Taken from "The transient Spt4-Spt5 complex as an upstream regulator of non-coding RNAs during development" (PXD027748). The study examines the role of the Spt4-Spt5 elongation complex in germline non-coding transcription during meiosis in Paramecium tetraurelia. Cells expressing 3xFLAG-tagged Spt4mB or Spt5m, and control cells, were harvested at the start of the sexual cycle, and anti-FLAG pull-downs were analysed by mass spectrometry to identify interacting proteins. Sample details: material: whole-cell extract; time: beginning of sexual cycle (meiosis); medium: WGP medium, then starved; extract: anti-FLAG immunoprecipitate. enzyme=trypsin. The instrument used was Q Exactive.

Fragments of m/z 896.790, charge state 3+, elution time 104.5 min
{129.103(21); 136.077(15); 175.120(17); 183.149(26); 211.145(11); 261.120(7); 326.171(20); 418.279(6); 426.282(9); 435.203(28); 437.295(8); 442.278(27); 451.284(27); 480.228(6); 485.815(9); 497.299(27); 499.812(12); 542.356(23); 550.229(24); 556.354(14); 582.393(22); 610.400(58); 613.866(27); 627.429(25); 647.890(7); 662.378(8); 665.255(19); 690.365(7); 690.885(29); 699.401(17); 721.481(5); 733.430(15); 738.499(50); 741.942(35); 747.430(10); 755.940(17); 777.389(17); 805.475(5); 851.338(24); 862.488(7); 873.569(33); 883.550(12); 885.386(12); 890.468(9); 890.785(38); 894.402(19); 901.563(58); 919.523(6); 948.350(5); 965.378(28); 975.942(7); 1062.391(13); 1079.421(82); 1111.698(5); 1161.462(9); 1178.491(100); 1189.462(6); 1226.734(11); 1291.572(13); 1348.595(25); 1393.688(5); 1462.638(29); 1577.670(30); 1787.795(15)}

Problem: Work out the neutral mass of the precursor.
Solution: From (m/z − 1.00728) × 3 we get 2687.348 Da.

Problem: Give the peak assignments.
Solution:
175.120,y1 +R
435.203,y3 +ME
550.229,y4 +D
665.255,y5 +D
851.338,y6 +W
965.378,y7 +N
1079.421,y8 +N
1178.491,y9 +V
1291.572,y10 +I
1348.595,y11 +G
1462.638,y12 +N
1577.670,y13 +D
1787.795,y15 +PI
894.402,y15^2+
975.942,y16^2+ +Y
426.282,b4
610.400,b6 +AL
738.499,b7 +K
901.563,b8 +Y
451.284,b8^2+
499.812,b9^2+ +P
1111.698,b10 +I
556.354,b10^2+
1226.734,b11 +D
613.866,b11^2+
699.401,b13^2+ +NG
755.940,b14^2+ +I
805.475,b15^2+ +V
862.488,b16^2+ +N
919.523,b17^2+ +N
948.350,y7-NH3
1062.391,y8-NH3
1161.462,y9-NH3
883.550,b8-H2O
442.278,b8-H2O^2+
662.378,b12-NH3^2+
690.885,b13-NH3^2+
747.430,b14-NH3^2+
873.569,a8
890.785,p-H2O^3+
183.149,int(PI-CO)
211.145,int(PI)
326.171,int(PID)
136.077,Imm-Y

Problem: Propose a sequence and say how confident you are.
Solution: RGVLALKYPIDNGIVNNWDDMER
Certainty: high
Could also be: none in contention

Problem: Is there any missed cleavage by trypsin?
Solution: Missed cleavages: 2; C-terminal to R1 and K7.

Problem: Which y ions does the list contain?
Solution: y1, y3, y4, y5, y6, y7, y8, y9, y10, y11, y12, y13, y15 and y16.